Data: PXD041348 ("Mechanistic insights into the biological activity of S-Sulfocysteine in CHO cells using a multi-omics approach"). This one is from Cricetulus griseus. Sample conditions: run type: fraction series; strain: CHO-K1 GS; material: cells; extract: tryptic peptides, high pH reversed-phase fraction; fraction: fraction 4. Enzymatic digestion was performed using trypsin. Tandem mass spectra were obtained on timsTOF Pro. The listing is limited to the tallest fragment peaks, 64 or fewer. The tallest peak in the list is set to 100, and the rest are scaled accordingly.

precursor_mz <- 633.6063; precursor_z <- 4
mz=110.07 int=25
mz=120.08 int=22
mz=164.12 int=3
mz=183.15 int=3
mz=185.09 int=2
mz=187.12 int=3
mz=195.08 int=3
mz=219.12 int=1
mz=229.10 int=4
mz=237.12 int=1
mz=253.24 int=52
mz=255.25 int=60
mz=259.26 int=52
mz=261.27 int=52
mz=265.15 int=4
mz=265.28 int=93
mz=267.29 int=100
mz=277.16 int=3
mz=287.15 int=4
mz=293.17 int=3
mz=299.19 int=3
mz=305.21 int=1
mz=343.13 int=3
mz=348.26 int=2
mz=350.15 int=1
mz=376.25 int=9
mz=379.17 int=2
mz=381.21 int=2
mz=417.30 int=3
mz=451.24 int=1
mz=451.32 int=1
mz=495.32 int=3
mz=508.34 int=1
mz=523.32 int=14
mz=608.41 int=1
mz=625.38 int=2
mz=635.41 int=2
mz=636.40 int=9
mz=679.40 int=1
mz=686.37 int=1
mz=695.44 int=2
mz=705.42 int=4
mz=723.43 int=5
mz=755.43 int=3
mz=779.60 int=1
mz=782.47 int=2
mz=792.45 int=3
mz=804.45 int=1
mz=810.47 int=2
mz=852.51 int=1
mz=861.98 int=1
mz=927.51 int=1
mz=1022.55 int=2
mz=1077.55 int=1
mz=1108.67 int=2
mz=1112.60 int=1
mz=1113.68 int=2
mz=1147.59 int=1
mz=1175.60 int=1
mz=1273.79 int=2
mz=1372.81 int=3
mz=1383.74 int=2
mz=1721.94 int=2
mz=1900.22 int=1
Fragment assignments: {"110.07": "immonium H", "120.08": "immonium F", "305.21": "whole tag", "348.26": "a1", "376.25": "b1", "451.32": "y1", "495.32": "a2", "508.34": "y2", "523.32": "b2", "608.41": "a3", "636.40": "b3", "679.40": "y4", "695.44": "a4", "705.42": "b4-H2O", "723.43": "b4", "755.43": "y11^2+", "782.47": "a5", "792.45": "b5-H2O", "804.45": "b12-H2O^2+", "810.47": "b5", "1022.55": "b7", "1372.81": "y10", "1721.94": "y13"}
Rank 1: [TMTpro]-AFLSSPDHVNRPINGNGK[TMTpro] [99%]
Modifications: a TMTpro tag on the N-terminus and a TMTpro tag on K18
Calculated monoisotopic mass: 2530.3901 Da
Precursor mass error: +2.3 ppm
Explained intensity: 20%
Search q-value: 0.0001
Measured neutral mass: 2530.396 Da
Residues the ladder does not order: P6-D7, V9-N14, G15-N16